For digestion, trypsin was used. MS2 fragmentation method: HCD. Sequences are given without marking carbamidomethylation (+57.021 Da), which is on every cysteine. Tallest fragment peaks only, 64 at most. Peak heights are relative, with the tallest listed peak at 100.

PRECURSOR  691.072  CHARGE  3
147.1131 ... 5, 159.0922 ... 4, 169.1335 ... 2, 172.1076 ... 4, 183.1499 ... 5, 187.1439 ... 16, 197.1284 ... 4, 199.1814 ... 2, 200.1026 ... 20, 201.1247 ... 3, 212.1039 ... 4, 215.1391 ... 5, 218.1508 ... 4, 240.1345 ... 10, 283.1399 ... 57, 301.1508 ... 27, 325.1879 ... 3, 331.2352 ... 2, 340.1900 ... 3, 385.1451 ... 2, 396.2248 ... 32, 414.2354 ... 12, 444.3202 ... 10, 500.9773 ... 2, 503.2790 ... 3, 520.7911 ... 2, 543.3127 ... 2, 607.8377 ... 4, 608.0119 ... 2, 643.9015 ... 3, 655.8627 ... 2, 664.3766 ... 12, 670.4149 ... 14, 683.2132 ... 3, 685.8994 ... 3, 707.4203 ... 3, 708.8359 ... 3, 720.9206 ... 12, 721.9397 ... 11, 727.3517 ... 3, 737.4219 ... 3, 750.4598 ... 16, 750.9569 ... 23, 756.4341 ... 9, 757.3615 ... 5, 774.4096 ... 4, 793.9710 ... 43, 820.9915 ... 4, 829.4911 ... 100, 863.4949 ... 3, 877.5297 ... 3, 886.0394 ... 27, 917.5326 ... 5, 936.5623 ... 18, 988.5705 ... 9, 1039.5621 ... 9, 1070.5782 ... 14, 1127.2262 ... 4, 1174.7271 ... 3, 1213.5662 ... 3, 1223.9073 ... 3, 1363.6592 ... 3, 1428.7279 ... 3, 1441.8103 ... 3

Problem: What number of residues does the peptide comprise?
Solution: Residues: 20.

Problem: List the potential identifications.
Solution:
* (+43.01)-GVTIASGGVLPRIHPELLAK 0.99

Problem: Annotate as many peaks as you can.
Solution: 147.11 (y1), 172.11 (a2), 187.14 (int TI-CO), 197.13 (int TI-H2O), 200.10 (b2), 201.12 (y2-NH3), 215.14 (int TI), 218.15 (y2), 283.14 (b3-H2O), 301.15 (b3), 331.24 (y3), 340.19 (int PEL), 396.22 (b4-H2O), 414.24 (b4), 444.32 (y4), 643.90 (y11++), 670.41 (y6), 721.94 (y13++), 750.46 (y14++), 750.96 (y14++ iso1), 793.97 (y15++), 829.49 (y16++), 877.53 (y17-NH3++), 886.04 (y17++), 936.56 (y18++)